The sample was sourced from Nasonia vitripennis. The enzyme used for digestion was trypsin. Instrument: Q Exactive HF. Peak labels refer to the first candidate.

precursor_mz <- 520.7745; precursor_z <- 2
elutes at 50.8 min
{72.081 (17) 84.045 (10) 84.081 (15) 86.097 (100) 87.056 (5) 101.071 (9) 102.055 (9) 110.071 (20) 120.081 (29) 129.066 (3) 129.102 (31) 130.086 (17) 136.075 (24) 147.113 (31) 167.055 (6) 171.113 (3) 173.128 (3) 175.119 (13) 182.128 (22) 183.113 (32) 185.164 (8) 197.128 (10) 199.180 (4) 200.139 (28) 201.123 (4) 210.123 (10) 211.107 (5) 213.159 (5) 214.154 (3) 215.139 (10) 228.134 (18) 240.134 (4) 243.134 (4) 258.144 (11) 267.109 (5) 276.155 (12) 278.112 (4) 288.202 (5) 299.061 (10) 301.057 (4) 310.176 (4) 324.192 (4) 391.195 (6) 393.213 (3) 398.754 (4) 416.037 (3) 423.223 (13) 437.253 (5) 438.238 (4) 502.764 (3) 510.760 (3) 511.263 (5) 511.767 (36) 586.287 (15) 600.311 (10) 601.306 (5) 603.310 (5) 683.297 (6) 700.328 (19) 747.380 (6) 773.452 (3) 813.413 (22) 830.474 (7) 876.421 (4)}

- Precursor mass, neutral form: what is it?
  M = (m/z − 1.00728) × 2 = 1039.534 Da.

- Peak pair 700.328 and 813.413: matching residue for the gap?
  Gap of 113.085 observed, consistent with residue mass 113.084 for leucine or isoleucine (L/I).

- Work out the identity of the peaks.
  V immonium at 72.081, E-H2O immonium at 84.045, K-NH3 immonium at 84.081, L/I immonium at 86.097, N immonium at 87.056, a(1)+ at 101.071, E immonium at 102.055, F immonium at 120.081, y(1)-H2O+ at 129.102, y(1)-NH3+ at 130.086, Y immonium at 136.075, y(1)+ at 147.113, internal-VL-CO at 185.164, a(2)+ at 200.139, b(2)-H2O+ at 210.123, b(2)-NH3+ at 211.107, internal-VL at 213.159, b(2)+ at 228.134, y(2)-H2O+ at 258.144, y(2)+ at 276.155, internal-NY at 278.112, b(3)-NH3+ at 324.192, internal-LNY at 391.195, y(3)+ at 423.223, b(4)-H2O+ at 437.253, b(4)-NH3+ at 438.238, precursor-H2O++ at 511.767, y(4)+ at 586.287, b(5)-H2O+ at 600.311, y(5)-NH3+ at 683.297, y(5)+ at 700.328, b(6)-H2O+ at 747.380, y(6)+ at 813.413, b(7)-H2O+ at 876.421

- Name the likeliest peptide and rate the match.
  QVLNYFEK
How sure: 99%

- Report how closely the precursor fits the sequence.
  Compared with the calculated m/z (520.7742), the error amounts to +0.6 ppm.

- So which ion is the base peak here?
  The peak at m/z 86.097 is the ion L/I immonium, which here means the immonium ion of leucine or isoleucine.

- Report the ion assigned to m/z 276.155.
  m/z 276.155 = y(2)+; the last 2 residues (EK), charge 1+.

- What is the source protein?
  Amidase domain-containing protein (100117731, A0A7M7TC23), residues 387 to 394.